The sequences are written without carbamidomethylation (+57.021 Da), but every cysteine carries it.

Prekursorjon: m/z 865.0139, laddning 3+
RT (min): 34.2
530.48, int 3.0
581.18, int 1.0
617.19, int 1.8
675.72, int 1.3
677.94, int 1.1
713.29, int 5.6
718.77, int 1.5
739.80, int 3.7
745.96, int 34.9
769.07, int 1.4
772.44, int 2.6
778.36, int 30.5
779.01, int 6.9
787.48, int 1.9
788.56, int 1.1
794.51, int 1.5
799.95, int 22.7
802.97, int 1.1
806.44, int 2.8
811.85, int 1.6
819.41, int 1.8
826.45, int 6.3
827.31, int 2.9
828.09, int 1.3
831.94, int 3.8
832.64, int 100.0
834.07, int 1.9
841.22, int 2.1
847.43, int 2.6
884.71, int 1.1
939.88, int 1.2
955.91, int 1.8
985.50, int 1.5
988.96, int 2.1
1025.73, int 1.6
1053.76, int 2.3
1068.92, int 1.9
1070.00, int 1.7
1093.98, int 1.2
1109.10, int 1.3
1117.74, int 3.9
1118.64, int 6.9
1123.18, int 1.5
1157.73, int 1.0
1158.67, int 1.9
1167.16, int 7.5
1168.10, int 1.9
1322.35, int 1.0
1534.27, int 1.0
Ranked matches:
1) LFPACHDS[Phospho]DES[Phospho]DSGKAVEVQNK [likely, 70%]
2) LFPACHDS[Phospho]DESDS[Phospho]GKAVEVQNK [long shot, 10%]
3) LFPACHDSDES[Phospho]DS[Phospho]GKAVEVQNK [long shot, 5%]
Same sequence; the site is what is uncertain.
Taxon: Mus musculus | Observed mass: 2592.020 Da
What each peak is, taking the likeliest candidate:
- 530.48: y10++
- 778.36: y20+++ or b20+++
- 832.64: precursor-H3PO4+++
- 841.22: b7
- 988.96: b17++

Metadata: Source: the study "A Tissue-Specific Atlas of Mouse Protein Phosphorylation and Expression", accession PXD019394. Sample: Mus musculus. Part of a tissue atlas of mouse protein expression and phosphorylation across nine tissues. These runs hold brain protein expression profiled by GeLC-MS, with 12 gel slices, and testis phosphoproteome profiled by SCX fractionation and IMAC enrichment, with 12 fractions each injected twice. Conditions of this sample: run type: fraction series; material: testis; extract: phosphopeptides, SCX-IMAC enrichment; fraction: 8. Enzyme used for proteolysis: trypsin. Mass spectrometer LTQ Orbitrap, fragmentation CID. Fragments were measured at unit resolution, so match them within 0.5 m/z.